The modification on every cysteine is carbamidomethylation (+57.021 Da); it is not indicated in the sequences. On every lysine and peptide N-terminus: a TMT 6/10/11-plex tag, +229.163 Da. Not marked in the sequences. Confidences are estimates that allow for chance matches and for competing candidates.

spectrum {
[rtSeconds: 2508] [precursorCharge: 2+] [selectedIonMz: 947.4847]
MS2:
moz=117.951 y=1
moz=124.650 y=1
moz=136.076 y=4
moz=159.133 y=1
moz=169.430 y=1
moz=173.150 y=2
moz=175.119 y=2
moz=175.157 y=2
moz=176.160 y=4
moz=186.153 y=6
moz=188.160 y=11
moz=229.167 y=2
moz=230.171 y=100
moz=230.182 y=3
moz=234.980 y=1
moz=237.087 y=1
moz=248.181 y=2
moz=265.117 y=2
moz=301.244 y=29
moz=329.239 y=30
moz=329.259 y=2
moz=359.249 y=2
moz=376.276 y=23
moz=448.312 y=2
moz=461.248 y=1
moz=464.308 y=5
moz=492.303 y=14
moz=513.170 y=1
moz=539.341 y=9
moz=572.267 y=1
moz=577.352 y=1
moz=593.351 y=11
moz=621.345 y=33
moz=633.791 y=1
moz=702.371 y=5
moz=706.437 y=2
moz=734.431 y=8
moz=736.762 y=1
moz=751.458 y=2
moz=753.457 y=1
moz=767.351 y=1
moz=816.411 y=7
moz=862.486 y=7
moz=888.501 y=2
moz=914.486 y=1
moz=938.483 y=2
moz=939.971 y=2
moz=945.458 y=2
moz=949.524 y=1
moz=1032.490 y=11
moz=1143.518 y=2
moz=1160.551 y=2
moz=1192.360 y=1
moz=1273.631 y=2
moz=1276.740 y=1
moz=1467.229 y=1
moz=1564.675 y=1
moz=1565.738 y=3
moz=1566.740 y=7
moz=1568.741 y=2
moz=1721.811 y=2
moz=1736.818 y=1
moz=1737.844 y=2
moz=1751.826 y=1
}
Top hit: VYELQSENM[+31.9898]YK (0.90)
Calculated monoisotopic mass: 1892.9596 Da; Bond coverage: 10 of 10; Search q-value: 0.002; Source protein: Nebulin (Neb, A0A571BF58); Neutral mass: 1892.955 Da; Order taken from the database: none
Matched peaks: 136.076 -> immonium Y, 230.171 -> tag ion, 301.244 -> a1, 329.239 -> b1, 359.249 -> y1-NH3, 376.276 -> y1, 464.308 -> a2, 492.303 -> b2, 539.341 -> y2, 572.267 -> y7-NH3++, 593.351 -> a3, 621.345 -> b3, 702.371 -> y3, 706.437 -> a4, 734.431 -> b4, 816.411 -> y4, 862.486 -> b5, 938.483 -> p-H2O++, 945.458 -> y5, 949.524 -> b6, 1032.490 -> y6, 1143.518 -> y7-NH3, 1160.551 -> y7, 1273.631 -> y8, 1565.738 -> y10

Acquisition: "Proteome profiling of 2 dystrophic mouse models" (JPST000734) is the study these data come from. Biological source: Mus musculus. Sample details: strain: C57BL/6 background; material: tibialis anterior muscle; health: mixed: healthy and Duchenne muscular dystrophy models; time: 16 weeks of age; multiplexed genotypes: wild type, mdx, mdx52 (3 mice each); fraction: IEF fraction 53. The protease here was trypsin. Acquisition: HCD on Q Exactive.